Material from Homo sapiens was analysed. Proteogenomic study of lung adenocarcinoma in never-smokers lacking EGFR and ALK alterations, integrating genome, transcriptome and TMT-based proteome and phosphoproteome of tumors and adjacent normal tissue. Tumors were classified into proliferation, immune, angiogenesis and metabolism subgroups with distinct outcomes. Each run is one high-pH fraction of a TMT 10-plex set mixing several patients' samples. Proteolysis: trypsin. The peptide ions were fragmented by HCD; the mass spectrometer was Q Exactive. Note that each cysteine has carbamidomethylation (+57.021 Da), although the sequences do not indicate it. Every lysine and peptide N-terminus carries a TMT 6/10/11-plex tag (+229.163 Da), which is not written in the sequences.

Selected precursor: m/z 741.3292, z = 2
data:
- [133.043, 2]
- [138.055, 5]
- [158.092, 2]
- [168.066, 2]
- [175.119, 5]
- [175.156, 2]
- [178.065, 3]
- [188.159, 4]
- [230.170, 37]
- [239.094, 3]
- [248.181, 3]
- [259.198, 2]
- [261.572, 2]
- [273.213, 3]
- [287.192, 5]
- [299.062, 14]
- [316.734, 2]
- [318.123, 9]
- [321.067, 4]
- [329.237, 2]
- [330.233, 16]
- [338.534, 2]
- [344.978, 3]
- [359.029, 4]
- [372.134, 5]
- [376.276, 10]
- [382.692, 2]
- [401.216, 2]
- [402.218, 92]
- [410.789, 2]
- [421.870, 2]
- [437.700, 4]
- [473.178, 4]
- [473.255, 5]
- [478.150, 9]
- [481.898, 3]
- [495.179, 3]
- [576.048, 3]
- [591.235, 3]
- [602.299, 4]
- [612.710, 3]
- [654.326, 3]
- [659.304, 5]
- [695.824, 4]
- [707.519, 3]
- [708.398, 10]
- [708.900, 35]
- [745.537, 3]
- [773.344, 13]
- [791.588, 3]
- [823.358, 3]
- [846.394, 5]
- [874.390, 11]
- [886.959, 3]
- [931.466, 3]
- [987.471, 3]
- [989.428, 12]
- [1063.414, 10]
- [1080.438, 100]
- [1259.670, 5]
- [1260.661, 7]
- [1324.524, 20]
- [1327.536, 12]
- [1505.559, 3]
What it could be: {"GDPCNTICCR": "99%"}
Modified residues: only the fixed ones
Molecular formula: C54[13C]4H97N18[15N]O20S3
Error: +1.0 ppm
Cleavages seen: 7 of 9
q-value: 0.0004
From protein: Phospholipase B-like 1 (PLBD1, Q6P4A8)
Observed mass: 1480.644 Da
Residues whose order the peaks leave open: P3-C4
Ions assigned:
1080.44,y8
402.22,b2
230.17,intact tag
773.34,b5
874.39,b6
1063.41,y8-NH3
318.12,y2-NH3
478.15,y3-NH3
175.12,y1
372.13,internal PCN
659.30,b4
287.19,b1
846.39,a6
321.07,internal CC
473.18,internal PCNT
987.47,b7
495.18,y3
823.36,y6
591.24,y4-NH3
158.09,y1-NH3
259.20,a1
133.04,imm(C(cam))